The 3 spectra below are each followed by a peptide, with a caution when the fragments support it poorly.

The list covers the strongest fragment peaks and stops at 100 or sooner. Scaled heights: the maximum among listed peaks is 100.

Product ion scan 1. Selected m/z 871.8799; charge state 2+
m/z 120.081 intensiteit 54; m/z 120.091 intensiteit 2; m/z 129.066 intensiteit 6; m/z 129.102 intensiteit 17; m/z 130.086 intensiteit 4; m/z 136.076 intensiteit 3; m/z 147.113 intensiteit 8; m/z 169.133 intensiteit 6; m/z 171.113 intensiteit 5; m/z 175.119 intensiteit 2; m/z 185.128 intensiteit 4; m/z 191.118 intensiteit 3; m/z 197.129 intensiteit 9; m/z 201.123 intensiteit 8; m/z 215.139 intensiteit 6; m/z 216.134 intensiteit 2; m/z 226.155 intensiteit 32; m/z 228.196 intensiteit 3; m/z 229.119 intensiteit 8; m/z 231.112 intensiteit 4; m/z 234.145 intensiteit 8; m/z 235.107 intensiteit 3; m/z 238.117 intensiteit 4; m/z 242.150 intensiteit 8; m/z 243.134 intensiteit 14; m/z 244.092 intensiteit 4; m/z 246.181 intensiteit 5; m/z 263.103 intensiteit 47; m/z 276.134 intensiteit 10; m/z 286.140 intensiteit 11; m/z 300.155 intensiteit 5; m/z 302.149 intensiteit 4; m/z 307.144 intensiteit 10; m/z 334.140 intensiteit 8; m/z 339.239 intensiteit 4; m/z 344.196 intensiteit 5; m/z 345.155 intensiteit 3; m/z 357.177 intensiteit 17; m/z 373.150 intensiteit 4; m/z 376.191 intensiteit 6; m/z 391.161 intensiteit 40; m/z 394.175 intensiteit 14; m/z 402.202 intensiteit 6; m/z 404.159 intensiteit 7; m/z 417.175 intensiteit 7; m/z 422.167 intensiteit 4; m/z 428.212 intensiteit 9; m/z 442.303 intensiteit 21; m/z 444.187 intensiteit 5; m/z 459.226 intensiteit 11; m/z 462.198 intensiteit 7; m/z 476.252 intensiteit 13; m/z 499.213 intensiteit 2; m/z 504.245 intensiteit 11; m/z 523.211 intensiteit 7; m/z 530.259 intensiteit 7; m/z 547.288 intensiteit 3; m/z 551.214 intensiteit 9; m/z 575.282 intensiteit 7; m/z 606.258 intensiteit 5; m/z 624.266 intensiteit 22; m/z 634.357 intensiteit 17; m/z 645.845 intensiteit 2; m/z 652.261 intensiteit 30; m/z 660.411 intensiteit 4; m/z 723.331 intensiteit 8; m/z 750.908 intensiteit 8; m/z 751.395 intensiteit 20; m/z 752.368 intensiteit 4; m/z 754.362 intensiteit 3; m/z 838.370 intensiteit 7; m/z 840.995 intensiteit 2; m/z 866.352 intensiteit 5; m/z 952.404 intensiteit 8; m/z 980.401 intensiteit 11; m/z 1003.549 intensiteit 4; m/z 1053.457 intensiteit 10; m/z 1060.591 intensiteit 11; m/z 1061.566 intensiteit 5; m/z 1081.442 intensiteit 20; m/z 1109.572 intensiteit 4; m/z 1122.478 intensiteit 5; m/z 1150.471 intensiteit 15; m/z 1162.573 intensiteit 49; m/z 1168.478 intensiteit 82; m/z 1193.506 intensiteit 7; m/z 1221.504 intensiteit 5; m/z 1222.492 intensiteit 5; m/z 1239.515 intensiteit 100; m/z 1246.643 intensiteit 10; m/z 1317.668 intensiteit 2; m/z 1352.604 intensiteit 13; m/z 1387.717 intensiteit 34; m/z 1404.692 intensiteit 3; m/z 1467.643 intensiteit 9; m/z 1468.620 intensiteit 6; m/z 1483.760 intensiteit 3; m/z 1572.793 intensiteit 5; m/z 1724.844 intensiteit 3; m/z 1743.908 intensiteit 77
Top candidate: GAFDLAST[+27.9949]NDVTESC[+57.0215]K, 0.50 or GAFDLAS[+27.9949]TNDVTESC[+57.0215]K, 0.30 or GAFDLASTNDVTES[+27.9949]C[+57.0215]K, 0.05 or none of these, 0.15
Positional isomers that this scan does not fully resolve.
Source protein: Uncharacterized protein (SMACR_05542, A0A8S9A1P9); Location: 316-331
Assigned peaks for the leading candidate: 1239.515 = y11, 1168.478 = y10, 120.081 = Imm-F, 391.161 = b4, 624.266 = y5, 1081.442 = y9, 129.102 = y1-H2O, 1150.471 = y10-H2O, 394.175 = y3, 1352.604 = y12, 476.252 = a5, 504.245 = b5, 307.144 = y2, 276.134 = b3, 952.404 = y8, 723.331 = y6, 334.140 = int. AFD, 147.113 = y1, 575.282 = b6, 129.066 = b2, 1221.504 = y11-H2O, 300.155 = int. DLA, 1222.492 = y11-NH3, 606.258 = y5-H2O, 373.150 = b4-H2O, 130.086 = y1-NH3, 547.288 = a6

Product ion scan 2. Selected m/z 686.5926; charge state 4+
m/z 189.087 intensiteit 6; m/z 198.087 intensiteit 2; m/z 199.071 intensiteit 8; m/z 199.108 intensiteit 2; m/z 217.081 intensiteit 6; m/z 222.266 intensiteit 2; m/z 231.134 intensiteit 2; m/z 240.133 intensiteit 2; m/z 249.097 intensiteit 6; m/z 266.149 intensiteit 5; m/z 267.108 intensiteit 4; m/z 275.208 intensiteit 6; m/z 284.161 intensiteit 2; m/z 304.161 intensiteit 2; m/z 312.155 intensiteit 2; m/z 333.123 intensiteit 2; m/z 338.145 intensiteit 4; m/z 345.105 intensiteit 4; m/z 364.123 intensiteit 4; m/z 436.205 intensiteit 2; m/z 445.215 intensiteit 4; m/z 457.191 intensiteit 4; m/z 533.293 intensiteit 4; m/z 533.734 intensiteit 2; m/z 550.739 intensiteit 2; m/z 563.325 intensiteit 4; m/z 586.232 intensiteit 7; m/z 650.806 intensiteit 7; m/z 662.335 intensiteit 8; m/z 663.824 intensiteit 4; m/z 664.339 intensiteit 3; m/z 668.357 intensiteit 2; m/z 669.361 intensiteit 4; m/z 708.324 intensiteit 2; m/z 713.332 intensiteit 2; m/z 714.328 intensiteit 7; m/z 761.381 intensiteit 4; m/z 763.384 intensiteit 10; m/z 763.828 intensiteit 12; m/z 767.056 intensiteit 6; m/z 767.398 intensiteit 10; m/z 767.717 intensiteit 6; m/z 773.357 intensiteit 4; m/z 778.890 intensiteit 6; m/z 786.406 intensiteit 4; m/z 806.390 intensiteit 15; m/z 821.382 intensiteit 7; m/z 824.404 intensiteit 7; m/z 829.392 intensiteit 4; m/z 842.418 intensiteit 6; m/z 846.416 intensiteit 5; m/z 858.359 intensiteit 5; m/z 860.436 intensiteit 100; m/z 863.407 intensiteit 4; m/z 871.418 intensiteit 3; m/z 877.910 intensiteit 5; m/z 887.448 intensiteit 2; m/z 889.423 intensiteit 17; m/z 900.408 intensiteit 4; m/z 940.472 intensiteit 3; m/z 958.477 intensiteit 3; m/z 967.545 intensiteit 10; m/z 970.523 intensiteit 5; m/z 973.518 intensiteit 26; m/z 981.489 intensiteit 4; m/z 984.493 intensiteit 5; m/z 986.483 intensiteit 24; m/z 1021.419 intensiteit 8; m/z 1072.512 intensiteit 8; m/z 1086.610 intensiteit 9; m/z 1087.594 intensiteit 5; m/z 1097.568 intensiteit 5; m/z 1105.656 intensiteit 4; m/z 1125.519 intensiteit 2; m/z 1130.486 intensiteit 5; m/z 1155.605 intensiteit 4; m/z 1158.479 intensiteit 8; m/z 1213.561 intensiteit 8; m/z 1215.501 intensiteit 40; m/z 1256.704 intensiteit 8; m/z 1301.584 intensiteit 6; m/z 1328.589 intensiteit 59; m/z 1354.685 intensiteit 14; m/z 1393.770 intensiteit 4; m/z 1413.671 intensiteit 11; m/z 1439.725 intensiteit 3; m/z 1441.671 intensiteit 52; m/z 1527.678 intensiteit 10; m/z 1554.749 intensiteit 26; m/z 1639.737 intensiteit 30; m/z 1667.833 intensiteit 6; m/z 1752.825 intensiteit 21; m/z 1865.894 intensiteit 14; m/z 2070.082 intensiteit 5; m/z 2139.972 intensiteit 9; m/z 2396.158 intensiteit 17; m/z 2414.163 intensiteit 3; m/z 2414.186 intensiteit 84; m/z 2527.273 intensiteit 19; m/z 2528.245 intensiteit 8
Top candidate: ESLN[+0.9840]GGDVREEYHGLILPTEEEKK, 0.90
Mass error: +2.4 ppm; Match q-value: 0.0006; Source protein: Peptide transporter PTR2 (SMACR_07567, A0A8S8ZVS7); Location: 36-59
Assigned peaks: 860.436 = y7, 2414.186 = y21, 1639.737 = b15-H2O, 973.518 = y8, 1752.825 = b16-H2O, 2527.273 = y22, 2396.158 = y21-H2O, 1865.894 = b17-H2O, 763.828 = b14-H2O 2+, 763.384 = y6, 1086.610 = y9, 199.071 = b2-H2O, 662.335 = y5, 1256.704 = y11, 714.328 = int. PTEEEK, 586.232 = int. PTEEE, 275.208 = y2, 842.418 = y7-H2O, 217.081 = b2, 767.056 = y20 3+, 189.087 = a2, 2070.082 = y17, 1393.770 = y12, 345.105 = int. N[+0.9840]GGD, 533.293 = y4, 457.191 = int. PTEE, 312.155 = b3-H2O, 199.108 = int. PT

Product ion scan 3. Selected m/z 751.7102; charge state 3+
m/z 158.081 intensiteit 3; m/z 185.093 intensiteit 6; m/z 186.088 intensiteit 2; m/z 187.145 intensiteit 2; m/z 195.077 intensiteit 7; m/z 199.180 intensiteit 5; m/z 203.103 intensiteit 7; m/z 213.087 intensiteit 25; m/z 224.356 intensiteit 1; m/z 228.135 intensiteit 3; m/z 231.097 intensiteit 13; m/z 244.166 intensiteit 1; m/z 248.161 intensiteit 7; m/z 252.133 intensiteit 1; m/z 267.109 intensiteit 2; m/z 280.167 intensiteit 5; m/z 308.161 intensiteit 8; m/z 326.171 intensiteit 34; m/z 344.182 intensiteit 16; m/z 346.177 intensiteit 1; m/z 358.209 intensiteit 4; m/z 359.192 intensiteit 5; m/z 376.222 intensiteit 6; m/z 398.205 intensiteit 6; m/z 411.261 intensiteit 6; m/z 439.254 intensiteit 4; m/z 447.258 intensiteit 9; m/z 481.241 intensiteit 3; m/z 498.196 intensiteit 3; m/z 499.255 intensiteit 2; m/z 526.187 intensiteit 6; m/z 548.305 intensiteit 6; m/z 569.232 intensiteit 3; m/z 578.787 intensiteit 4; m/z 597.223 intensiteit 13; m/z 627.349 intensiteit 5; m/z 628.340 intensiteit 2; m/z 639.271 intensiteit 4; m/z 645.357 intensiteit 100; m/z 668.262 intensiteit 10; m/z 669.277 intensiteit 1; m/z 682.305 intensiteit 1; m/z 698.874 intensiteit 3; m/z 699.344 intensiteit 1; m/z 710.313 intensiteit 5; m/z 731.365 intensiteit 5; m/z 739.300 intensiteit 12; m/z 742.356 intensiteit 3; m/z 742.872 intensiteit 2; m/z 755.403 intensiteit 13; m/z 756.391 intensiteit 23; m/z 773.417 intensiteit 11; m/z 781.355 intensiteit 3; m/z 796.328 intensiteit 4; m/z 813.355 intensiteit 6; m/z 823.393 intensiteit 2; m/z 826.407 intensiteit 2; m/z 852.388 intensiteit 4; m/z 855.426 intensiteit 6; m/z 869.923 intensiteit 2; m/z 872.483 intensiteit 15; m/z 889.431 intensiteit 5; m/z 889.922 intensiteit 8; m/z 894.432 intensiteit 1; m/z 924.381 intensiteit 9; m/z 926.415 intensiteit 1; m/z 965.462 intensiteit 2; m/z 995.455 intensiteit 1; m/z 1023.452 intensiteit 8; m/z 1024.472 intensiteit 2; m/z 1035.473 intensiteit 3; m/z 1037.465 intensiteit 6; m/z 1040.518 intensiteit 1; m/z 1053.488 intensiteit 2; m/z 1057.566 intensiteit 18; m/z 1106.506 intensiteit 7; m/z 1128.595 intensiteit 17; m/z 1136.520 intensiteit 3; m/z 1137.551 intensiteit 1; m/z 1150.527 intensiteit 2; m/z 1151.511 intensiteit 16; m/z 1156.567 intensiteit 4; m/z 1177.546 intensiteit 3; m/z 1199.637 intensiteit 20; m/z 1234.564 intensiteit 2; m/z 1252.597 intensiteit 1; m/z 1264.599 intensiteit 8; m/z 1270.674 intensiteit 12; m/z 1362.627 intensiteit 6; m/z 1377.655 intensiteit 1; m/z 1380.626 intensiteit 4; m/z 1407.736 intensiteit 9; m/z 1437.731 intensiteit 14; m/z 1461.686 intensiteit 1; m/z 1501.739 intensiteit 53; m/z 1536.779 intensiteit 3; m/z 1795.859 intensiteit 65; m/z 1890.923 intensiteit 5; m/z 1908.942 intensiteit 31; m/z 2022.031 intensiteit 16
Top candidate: ETLIGSDEHAAAGQVQPTAQTK isolated at M+1, 0.99
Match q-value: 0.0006; Source protein: Mitochondrial aspartate-glutamate transporter AGC1 (SMACR_03941, A0A8S8ZVW1); Location: 12-33
Assigned peaks: 645.357 = y6, 1795.859 = y18, 326.171 = b3-H2O, 1908.942 = y19, 213.087 = b2-H2O, 756.391 = y7-NH3, 1199.637 = y12, 1057.566 = y10, 1128.595 = y11, 2022.031 = y20, 344.182 = b3, 872.483 = y8, 755.403 = y7-H2O, 231.097 = b2, 1270.674 = y13, 773.417 = y7, 1407.736 = y14, 447.258 = y4, 889.922 = y18-NH3 2+, 203.103 = a2, 248.161 = y2, 1106.506 = b11-H2O, 376.222 = y3, 398.205 = int. QPTA, 1362.627 = b14-H2O, 548.305 = y5, 627.349 = y6-H2O, 1890.923 = y19-H2O, 359.192 = y3-NH3, 889.431 = y18-H2O 2+, 439.254 = b4-H2O, 358.209 = y3-H2O, 228.135 = int. QV, 1035.473 = b10-H2O, 1177.546 = b12-H2O, 1536.779 = y15, 869.923 = y17 2+, 267.109 = int. EH, 1053.488 = b10, 499.255 = int. PTAQT, 186.088 = int. GQ, 826.407 = y16 2+, 1234.564 = b13-H2O, 682.305 = b14-NH3 2+, 894.432 = b18-H2O 2+

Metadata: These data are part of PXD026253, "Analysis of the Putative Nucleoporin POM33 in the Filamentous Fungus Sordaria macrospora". The sample comes from Sordaria macrospora. The study asks which proteins interact with the putative nucleoporin POM33 in Sordaria macrospora, and whether it anchors the STRIPAK complex. TagRFP-T pulldowns from a POM33-TagRFP-T complemented deletion strain were compared with a free TagRFP-T control strain, with three biological replicates in two independent experiments, followed by label-free quantification. Mycelium grown 3 d in liquid BMM; anti-TagRFP-T immunoprecipitation on Protein G Dynabeads; SDS-PAGE, lanes cut into 4 pieces, tryptic in-gel digestion, C18 StageTips; nanoLC C18 94 min gradient, Q Exactive HF, top10 HCD DDA; MaxQuant LFQ. The digestion used trypsin. Mass spectrometer: Q Exactive HF. Multiply charged fragments may be listed at their singly charged m/z, since the data were charge-deconvoluted.